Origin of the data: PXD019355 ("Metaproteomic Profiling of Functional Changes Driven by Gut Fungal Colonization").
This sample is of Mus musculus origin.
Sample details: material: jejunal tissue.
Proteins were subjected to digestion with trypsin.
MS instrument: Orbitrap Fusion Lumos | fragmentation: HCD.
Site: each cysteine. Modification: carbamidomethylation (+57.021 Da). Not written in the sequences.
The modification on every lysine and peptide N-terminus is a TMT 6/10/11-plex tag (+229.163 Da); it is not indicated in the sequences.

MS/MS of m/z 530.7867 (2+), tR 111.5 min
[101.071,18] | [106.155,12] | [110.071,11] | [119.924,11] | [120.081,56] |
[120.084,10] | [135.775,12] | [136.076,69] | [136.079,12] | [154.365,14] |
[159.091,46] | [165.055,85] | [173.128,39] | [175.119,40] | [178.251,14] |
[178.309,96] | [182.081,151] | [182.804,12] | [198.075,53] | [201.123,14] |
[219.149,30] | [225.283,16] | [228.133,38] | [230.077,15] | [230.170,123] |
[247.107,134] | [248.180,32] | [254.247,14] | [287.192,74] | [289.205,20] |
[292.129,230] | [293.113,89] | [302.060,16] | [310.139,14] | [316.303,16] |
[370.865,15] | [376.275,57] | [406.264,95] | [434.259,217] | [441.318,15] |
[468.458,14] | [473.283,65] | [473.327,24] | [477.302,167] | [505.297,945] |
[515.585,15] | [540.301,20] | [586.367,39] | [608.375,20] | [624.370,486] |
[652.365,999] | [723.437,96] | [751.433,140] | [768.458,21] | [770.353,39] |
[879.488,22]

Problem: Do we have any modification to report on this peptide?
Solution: No, none to report.

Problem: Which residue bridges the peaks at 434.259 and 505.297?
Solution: For a gap of 71.038, the match is alanine (A), with residue mass 71.037.

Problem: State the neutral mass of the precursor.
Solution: By the relation M = (m/z − 1.00728) × 2, M is 1059.559 Da.

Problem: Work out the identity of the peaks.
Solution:
y1 +Y: 182.081
y2 +Q: 310.139
b1 +G: 287.192
b2 +F: 434.259
b3 +A: 505.297
b4 +F: 652.365
b5 +V: 751.433
b6 +Q: 879.488
y2-H2O: 292.129
y2-NH3: 293.113
a2: 406.264
a3: 477.302
a4: 624.370
a5: 723.437
internal-VQ: 228.133
immonium Q: 101.071
immonium F: 120.081
immonium Y: 136.076
tag ion: 230.170

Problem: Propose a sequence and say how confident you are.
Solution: GFAFVQY (confidence 0.99)

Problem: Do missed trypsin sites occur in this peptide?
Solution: Zero.